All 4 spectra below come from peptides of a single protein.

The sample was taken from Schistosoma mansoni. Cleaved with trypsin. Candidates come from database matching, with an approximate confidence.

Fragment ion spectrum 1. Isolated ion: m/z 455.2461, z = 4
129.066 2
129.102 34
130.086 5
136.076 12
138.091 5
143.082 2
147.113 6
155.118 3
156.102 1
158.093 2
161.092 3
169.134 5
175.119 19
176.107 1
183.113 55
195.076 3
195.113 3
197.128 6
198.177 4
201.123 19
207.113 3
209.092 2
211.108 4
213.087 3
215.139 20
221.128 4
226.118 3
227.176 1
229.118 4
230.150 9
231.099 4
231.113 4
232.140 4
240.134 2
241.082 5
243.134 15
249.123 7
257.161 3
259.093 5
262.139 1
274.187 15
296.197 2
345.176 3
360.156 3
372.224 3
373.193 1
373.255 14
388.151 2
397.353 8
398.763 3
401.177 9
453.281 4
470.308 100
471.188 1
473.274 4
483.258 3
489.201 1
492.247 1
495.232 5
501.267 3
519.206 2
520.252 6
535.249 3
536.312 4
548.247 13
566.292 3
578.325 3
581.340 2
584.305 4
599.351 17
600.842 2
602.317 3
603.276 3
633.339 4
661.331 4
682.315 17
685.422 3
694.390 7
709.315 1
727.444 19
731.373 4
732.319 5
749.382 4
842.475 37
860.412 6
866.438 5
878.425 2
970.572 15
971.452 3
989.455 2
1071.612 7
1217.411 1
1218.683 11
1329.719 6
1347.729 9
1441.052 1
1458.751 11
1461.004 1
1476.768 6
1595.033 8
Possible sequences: {"EVLEEFTKDKEPVVR": "almost certain"}
Peaks accounted for: 175.119: y1 | 274.187: y2 | 373.255: y3 | 470.308: y4 | 599.351: y5 | 727.444: y6 | 842.475: y7 | 970.572: y8 | 1071.612: y9 | 536.312: y9 2+ | 1218.683: y10 | 1347.729: y11 | 1476.768: y12 | 229.118: b2 | 158.093: y1-NH3 | 257.161: y2-NH3 | 453.281: y4-NH3 | 581.340: y5-H2O | 600.842: y10-H2O 2+ | 1329.719: y11-H2O | 1458.751: y12-H2O | 211.108: b2-H2O | 201.123: a2 | 169.134: internal PV-CO | 197.128: internal PV | 215.139: internal LE-CO | 221.128: internal FT-CO | 230.150: internal TK | 231.099: internal EE-CO | 231.113: internal FT-H2O | 241.082: internal EE-H2O | 243.134: internal LE | 249.123: internal FT | 259.093: internal EE | 296.197: internal PVV | 345.176: internal TKD | 372.224: internal KDK | 473.274: internal TKDK | 492.247: internal FTKD | 501.267: internal KDKE

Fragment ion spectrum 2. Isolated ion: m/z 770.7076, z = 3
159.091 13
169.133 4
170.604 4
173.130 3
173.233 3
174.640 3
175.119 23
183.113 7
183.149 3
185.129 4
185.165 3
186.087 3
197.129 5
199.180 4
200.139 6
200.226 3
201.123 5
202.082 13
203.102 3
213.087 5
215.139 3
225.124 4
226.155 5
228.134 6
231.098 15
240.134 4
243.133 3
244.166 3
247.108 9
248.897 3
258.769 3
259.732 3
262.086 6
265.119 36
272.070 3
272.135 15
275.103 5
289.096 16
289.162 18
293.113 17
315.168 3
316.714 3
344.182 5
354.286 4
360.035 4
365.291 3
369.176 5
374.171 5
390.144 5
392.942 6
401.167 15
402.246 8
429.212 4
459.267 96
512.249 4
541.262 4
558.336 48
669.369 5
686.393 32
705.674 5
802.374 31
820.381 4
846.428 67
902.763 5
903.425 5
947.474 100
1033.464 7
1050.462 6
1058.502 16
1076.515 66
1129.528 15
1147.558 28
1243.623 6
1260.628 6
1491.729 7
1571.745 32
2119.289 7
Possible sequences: {"EYVNSNITELAETC[Carbamidomethyl]QVGLNR": "almost certain"}
Peaks accounted for: 175.119: y1 | 289.162: y2 | 402.246: y3 | 459.267: y4 | 558.336: y5 | 686.393: y6 | 846.428: y7 | 947.474: y8 | 1076.515: y9 | 1147.558: y10 | 1260.628: y11 | 293.113: b2 | 820.381: b7 | 272.135: y2-NH3 | 669.369: y6-NH3 | 1058.502: y9-H2O | 275.103: b2-H2O | 374.171: b3-H2O | 802.374: b7-H2O | 903.425: b8-H2O | 265.119: a2 | 185.129: internal LA | 197.129: internal IT-H2O | 200.139: internal NI-CO | 202.082: internal NS | 203.102: internal TE-CO | 213.087: internal TE-H2O | 215.139: internal IT | 225.124: internal EL-H2O | 228.134: internal NI | 231.098: internal TE | 243.133: internal EL | 262.086: internal TC[Carbamidomethyl] | 289.096: internal C[Carbamidomethyl]Q | 315.168: internal SNI | 344.182: internal ITE | 390.144: internal TC[Carbamidomethyl]Q | 429.212: internal NSNI

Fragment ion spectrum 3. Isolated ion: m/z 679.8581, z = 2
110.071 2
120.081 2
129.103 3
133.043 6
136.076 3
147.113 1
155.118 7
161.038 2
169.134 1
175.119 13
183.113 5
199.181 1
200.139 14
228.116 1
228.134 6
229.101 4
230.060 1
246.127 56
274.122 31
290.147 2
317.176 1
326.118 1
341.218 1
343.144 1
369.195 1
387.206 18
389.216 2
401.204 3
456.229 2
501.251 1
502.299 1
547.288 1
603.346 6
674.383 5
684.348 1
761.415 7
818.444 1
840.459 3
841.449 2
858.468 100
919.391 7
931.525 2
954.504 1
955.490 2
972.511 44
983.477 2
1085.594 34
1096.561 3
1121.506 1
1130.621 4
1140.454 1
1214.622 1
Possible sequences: {"C[Carbamidomethyl]LLNPSATLVDR": "almost certain"}
Peaks accounted for: 175.119: y1 | 290.147: y2 | 389.216: y3 | 502.299: y4 | 603.346: y5 | 674.383: y6 | 761.415: y7 | 858.468: y8 | 972.511: y9 | 1085.594: y10 | 274.122: b2 | 387.206: b3 | 501.251: b4 | 840.459: y8-H2O | 841.449: y8-NH3 | 954.504: y9-H2O | 955.490: y9-NH3 | 369.195: b3-H2O | 133.043: a1 | 246.127: a2 | 200.139: internal LN-CO | 228.134: internal LN | 341.218: internal LLN

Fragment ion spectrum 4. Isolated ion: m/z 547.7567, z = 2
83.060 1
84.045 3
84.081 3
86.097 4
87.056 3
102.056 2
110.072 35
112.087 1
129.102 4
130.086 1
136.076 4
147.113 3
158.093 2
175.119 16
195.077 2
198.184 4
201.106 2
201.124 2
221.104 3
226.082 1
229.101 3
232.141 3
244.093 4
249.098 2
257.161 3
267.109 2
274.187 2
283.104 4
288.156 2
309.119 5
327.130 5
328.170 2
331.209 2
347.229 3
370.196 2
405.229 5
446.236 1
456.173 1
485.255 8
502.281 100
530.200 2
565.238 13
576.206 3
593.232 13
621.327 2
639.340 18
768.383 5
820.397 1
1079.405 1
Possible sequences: {"[Gln->pyro-Glu]-QTNEHPMVR": "almost certain"}
Peaks accounted for: 175.119: y1 | 274.187: y2 | 405.229: y3 | 502.281: y4 | 639.340: y5 | 768.383: y6 | 327.130: b3 | 456.173: b4 | 593.232: b5 | 158.093: y1-NH3 | 257.161: y2-NH3 | 485.255: y4-NH3 | 195.077: b2-H2O | 309.119: b3-H2O | 576.206: b5-NH3 | 84.045: a1 | 565.238: a5 | 201.106: internal PM-CO | 226.082: internal NE-H2O | 229.101: internal PM | 244.093: internal NE | 249.098: internal EH-H2O | 267.109: internal EH | 328.170: internal PMV | 87.056: imm. N | 102.056: imm. E | 110.072: imm. H | 112.087: imm. R-NH3

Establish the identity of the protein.
Deoxyhypusine hydroxylase (dohh, G4VSX8).

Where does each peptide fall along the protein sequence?
CLLNPSATLVDR (17-28), EYVNSNITELAETCQVGLNR (126-145), QTNEHPMVR (272-280), EVLEEFTKDKEPVVR (317-331).

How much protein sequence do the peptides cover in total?
They cover 56 of 358 residues (16%).